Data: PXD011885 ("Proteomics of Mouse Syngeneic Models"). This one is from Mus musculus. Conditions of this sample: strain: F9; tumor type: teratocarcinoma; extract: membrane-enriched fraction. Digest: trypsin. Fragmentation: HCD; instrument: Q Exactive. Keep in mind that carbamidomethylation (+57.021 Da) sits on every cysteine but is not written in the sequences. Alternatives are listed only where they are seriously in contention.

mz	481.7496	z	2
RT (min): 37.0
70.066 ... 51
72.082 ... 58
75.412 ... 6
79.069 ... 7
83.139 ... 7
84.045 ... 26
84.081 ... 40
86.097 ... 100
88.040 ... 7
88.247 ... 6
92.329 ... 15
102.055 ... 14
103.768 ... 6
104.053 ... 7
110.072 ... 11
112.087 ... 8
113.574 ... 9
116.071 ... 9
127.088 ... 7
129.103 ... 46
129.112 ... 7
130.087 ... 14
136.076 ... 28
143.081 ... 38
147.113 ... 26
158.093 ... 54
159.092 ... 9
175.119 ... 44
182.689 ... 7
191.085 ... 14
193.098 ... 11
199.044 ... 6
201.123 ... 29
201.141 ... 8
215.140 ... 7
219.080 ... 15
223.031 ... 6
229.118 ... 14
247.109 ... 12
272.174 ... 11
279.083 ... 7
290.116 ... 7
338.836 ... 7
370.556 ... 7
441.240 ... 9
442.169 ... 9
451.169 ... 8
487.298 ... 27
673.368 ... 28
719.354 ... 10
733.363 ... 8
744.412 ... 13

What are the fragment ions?
- y1, 175.12
- y2, 272.17
- y4, 487.30
- y5, 673.37
- y6, 744.41
- b2, 219.08
- b3, 290.12
- y1-17, 158.09
- a2, 191.09
- imm P, 70.07
- imm K-17, 84.08
- imm M, 104.05
- imm R-17, 112.09
- imm R, 129.11
- imm W, 159.09

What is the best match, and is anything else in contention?
SMAWSKPR, probable, 95%

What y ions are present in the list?
y1, y2, y4, y5 and y6.